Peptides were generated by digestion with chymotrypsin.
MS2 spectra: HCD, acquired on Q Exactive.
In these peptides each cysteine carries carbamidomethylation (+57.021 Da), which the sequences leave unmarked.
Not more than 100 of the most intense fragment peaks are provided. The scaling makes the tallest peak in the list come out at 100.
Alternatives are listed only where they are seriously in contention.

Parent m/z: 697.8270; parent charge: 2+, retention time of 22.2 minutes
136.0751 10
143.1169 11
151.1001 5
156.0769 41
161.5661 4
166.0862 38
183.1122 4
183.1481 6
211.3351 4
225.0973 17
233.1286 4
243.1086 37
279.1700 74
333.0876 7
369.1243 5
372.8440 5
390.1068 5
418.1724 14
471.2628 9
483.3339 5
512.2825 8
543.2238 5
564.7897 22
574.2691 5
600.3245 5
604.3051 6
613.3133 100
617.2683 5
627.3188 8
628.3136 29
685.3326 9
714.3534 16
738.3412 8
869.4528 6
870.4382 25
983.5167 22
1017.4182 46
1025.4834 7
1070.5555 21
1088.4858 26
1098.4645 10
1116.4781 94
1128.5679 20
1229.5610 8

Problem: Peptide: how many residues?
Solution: The peptide is 12 residues long.

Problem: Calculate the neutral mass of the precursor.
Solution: That works out to 1393.639 Da: (m/z − 1.00728) × 2.

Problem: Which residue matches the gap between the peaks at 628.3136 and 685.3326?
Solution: Gap 57.0190: glycine (G), residue mass 57.0215.

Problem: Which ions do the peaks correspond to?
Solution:
y1 +F	166.0862
y2 +L	279.1700
b3 +KCE	418.1724
b5 +PI	628.3136
b6 +G	685.3326
b9 +CDG	1017.4182
b10 +V	1116.4781
b11 +L	1229.5610
b10-H2O	1098.4645
a10	1088.4858
int(GCD)	333.0876
int(GCDG)	390.1068
int(PIGCD)	543.2238

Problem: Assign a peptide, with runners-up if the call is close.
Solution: KCEPIGCDGVLF (99%)

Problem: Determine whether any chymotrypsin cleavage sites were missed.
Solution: Uncut after L11; total 1.

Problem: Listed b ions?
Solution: b3, b5, b6, b9, b10 and b11.